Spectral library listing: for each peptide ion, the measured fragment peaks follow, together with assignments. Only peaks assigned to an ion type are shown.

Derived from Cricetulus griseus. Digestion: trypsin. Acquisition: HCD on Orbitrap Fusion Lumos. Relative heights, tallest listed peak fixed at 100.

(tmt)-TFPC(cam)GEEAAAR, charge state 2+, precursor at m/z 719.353
120.081 : 4.3% (imm F)
158.092 : 8.7% (y1-NH3)
175.119 : 31.9% (y1)
229.129 : 12.0% (y2-NH3)
230.170 : 100.0% (cleaved tag)
246.156 : 6.2% (y2)
303.223 : 19.6% (a1)
331.218 : 44.3% (b1)
388.231 : 17.8% (y4)
450.291 : 12.0% (a2)
478.287 : 30.3% (b2)
517.275 : 9.3% (y5)
703.338 : 7.7% (y7)
735.368 : 6.2% (b4)
921.433 : 8.7% (b6)
960.421 : 22.6% (y9)
1107.488 : 7.2% (y10)
Probability: 99%

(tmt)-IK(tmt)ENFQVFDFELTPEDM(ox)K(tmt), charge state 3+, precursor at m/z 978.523
120.081 : 15.6% (imm F)
199.108 : 9.0% (internal-TP)
227.103 : 5.3% (internal-PE)
230.170 : 90.9% (cleaved tag)
235.108 : 5.6% (internal-FD-CO)
263.103 : 4.6% (internal-FD)
277.119 : 6.2% (internal-FE)
315.260 : 6.2% (a1)
342.130 : 4.3% (internal-PED)
343.255 : 8.5% (b1)
376.276 : 36.8% (y1)
392.146 : 3.6% (internal-DFE)
400.722 : 3.5% (y5-CH4SO²⁺)
415.281 : 7.8% (b3²⁺)
432.720 : 5.9% (y5²⁺)
459.313 : 37.6% (y2-CH4SO)
472.302 : 16.1% (b4²⁺)
523.311 : 10.7% (y2)
545.837 : 16.9% (b5²⁺)
574.340 : 12.6% (y3-CH4SO)
601.352 : 3.6% (b6-NH3²⁺)
609.866 : 94.3% (b6²⁺)
638.338 : 5.7% (y3)
659.400 : 43.7% (b7²⁺)
700.512 : 6.7% (b2)
703.383 : 6.8% (y4-CH4SO)
732.935 : 12.7% (b8²⁺)
767.378 : 3.6% (y4)
781.935 : 11.8% (b9-NH3²⁺)
790.448 : 100.0% (b9²⁺)
800.435 : 67.8% (y5-CH4SO)
829.555 : 5.0% (b3)
863.982 : 9.5% (b10²⁺)
864.434 : 19.1% (y5)
901.483 : 17.4% (y6-CH4SO)
928.503 : 14.5% (b11²⁺)
943.598 : 8.7% (b4)
965.480 : 5.9% (y6)
1014.567 : 9.9% (y7-CH4SO)
1062.672 : 6.9% (a5)
1090.666 : 9.9% (b5)
1143.613 : 5.3% (y8-CH4SO)
1190.728 : 6.8% (a6)
1218.724 : 20.9% (b6)
1290.681 : 5.3% (y9-CH4SO)
1317.791 : 8.4% (b7)
1579.886 : 10.6% (b9)
Probability: 99%